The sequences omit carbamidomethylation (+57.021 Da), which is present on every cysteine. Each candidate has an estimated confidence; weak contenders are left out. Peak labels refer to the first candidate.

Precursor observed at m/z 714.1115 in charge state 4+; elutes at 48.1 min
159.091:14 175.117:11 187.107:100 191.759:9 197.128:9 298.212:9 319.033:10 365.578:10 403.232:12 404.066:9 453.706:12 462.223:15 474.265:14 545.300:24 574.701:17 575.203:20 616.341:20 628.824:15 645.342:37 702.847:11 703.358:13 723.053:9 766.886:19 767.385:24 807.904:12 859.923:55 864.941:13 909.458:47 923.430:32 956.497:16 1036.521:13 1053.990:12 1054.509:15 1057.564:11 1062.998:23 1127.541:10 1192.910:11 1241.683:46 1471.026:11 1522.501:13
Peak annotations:
159.091,immonium W
175.117,y1
403.232,y3
453.706,b8-NH3^2
462.223,b8^2
474.265,y4
545.300,y5
616.341,y6
645.342,y12^2
702.847,y13^2
766.886,y14^2
767.385,y14^2 M+1
859.923,y15^2
909.458,y16^2
923.430,b8
1036.521,b9
1053.990,b18-H2O^2
1054.509,b18-NH3^2
1062.998,b18^2
Proposed sequence: TGRPYYNAIVWQDTRTDSIAAALDR
Confidence: 99%
PTMs: none
Elemental formula: C125H193N37O40
Precursor error: -1.3 ppm
Share of listed intensity explained: 53%
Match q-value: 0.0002
Source protein: Glycerol kinase (glpK, I7GG85)
Residues: 108-132
Species: Mycolicibacterium smegmatis
Observed mass: 2852.417 Da

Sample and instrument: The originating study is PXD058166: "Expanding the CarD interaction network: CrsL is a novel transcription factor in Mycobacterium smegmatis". The sample was obtained from Mycolicibacterium smegmatis. Sample details: material: cells; genotype: CarD-FLAG; treatment: anhydrotetracycline induction; dose: 1 ng/mL anhydrotetracycline; time: stationary phase (24 h); medium: Middlebrook 7H9 with 0.2% glycerol and 0.05% Tween 80; extract: anti-FLAG immunoprecipitation eluate. Enzyme used for proteolysis: trypsin. Setup: Orbitrap Fusion Lumos, HCD.